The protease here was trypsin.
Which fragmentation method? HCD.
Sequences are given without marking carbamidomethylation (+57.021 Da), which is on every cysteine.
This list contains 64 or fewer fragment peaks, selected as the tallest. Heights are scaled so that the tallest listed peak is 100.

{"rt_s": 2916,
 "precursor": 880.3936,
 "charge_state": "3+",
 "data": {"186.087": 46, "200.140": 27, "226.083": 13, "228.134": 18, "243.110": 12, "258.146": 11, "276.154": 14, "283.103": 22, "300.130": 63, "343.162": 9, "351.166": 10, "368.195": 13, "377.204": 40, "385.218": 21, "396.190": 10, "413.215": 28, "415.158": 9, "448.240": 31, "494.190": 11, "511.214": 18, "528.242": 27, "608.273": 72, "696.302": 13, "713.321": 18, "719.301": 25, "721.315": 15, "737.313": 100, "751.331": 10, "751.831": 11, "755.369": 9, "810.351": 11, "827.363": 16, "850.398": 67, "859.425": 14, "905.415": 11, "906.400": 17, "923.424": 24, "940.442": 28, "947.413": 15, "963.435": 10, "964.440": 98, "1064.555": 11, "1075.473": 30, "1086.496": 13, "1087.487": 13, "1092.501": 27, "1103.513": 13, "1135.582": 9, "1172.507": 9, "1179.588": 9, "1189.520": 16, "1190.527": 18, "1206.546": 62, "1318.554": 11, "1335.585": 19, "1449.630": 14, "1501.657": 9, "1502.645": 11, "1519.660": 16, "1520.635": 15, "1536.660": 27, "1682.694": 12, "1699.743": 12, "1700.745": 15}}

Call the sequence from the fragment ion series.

The 3+ precursor ion, m/z 880.3936, has neutral mass 2638.159 Da.

y ions, from the C-terminus, starting at water plus a proton (19.018):
y2 276.154: +257.136 = tentatively A + W, or E + K, or R + T, order unknown
y3 377.204: +101.050 = T
y4 448.240: +71.036 = A
y5 608.273: +160.033 = C(+57.02)
y6 737.313: +129.040 = E
y7 850.398: +113.085 = L/I
y8 964.440: +114.042 = N
y9 1092.501: +128.061 = Q
y10 1206.546: +114.045 = N
y11 1335.585: +129.039 = E
y12 1449.630: +114.045 = N
y13 1536.660: +87.030 = S
What remains between the final y ion and the whole peptide (MH+)? 1102.51 = residues left unassigned

b-ion ladder, read starting at the N-terminus, from a single proton (1.007):
b2 186.087: +185.080 = tentatively A + N, or G + Q, order unknown
b3 300.130: +114.043 = N
b4 413.215: +113.085 = L/I
b5 528.242: +115.027 = D
b7 713.321: +185.079 = tentatively A + N, or G + Q, order unknown
b8 827.363: +114.042 = N
b9 940.442: +113.079 = L/I
b10 1103.513: +163.071 = Y

Combined: [gap 185.080]NLD[gap 185.079]NLYSNENQNLECAT[gap 257.136]. These steps give only the mass of each gap. Each L may be isoleucine.

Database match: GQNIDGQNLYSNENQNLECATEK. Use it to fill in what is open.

Gap 185.080 -> GQ (185.080)
Gap 185.079 -> GQ (185.080)
Gap 257.136 -> EK (257.138)
Calculated mass 2638.157 Da; observed 2638.159 Da.

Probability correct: 0.99
Assigned peaks: y6 (737.313) | y8 (964.440) | y5 (608.273) | y7 (850.398) | b3 (300.130) | y10 (1206.546) | b2 (186.087) | y3 (377.204) | y4 (448.240) | y9-NH3 (1075.473) | b9 (940.442) | b4 (413.215) | internal NI-CO (200.140) | b5 (528.242) | y9 (1092.501) | y13 (1536.660) | y6-H2O (719.301) | b9-NH3 (923.424) | b3-NH3 (283.103) | a4 (385.218) | y11 (1335.585) | y10-NH3 isotope (1190.527) | b7 (713.321) | b5-NH3 (511.214) | internal NI (228.134) | y10-NH3 (1189.520) | b8 (827.363) | y8-NH3 (947.413) | y2 (276.154) | y12 (1449.630) | b10-NH3 (1086.496) | b10 (1103.513) | b7-NH3 (696.302) | y14-NH3 (1682.694) | internal QN (243.110) | y2-H2O (258.146) | internal YSNE (494.190) | y11-NH3 (1318.554) | b4-NH3 (396.190) | internal NID (343.162) | internal DGQN (415.158)